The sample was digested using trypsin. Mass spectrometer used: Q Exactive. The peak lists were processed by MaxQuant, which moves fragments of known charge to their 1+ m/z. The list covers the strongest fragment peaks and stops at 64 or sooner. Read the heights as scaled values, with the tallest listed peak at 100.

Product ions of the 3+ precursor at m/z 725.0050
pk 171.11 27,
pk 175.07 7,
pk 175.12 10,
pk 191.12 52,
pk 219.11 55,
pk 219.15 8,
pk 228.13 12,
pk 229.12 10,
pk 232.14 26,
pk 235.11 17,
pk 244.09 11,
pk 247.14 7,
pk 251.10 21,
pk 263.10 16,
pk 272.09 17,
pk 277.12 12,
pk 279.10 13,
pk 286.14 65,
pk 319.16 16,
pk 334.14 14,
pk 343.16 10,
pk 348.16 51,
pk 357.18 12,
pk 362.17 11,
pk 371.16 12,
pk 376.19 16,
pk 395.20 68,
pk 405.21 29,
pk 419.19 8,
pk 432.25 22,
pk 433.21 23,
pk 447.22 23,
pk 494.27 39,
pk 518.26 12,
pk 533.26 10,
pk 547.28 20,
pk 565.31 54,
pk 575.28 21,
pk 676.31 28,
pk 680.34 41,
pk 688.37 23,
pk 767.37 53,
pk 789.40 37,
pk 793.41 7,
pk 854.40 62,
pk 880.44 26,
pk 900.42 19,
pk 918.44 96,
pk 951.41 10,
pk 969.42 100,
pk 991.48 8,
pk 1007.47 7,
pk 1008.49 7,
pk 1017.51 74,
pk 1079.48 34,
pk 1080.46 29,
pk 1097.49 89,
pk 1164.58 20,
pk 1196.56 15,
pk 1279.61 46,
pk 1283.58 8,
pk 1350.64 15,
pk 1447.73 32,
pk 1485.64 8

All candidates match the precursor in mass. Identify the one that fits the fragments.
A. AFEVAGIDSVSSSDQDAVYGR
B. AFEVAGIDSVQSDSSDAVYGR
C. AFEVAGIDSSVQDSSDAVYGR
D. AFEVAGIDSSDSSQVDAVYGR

Answer: C
b and y ions matched in the spectrum: 15 for A, 17 for B, 19 for C and 15 for D.

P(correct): 99%
Peaks accounted for:
m/z 969.42: y9
m/z 1097.49: y10
m/z 395.20: y3
m/z 286.14: int GID
m/z 854.40: y8
m/z 219.11: b2
m/z 565.31: y5
m/z 767.37: y7
m/z 191.12: a2
m/z 348.16: b3
m/z 680.34: y6
m/z 494.27: y4
m/z 1079.48: y10-H2O
m/z 1080.46: y10-NH3
m/z 171.11: int VA
m/z 232.14: y2
m/z 688.37: b7
m/z 447.22: b4
m/z 575.28: b6
m/z 376.19: int FEV
m/z 1196.56: y11
m/z 518.26: b5
m/z 357.18: int EVAG
m/z 277.12: int FE
m/z 228.13: int VQ
m/z 244.09: int QD
m/z 175.12: y1
m/z 229.12: int EV
m/z 343.16: int VQD
m/z 951.41: y9-H2O
m/z 1283.58: y12
m/z 419.19: y8-NH3^2+
m/z 1485.64: y14
m/z 175.07: int SS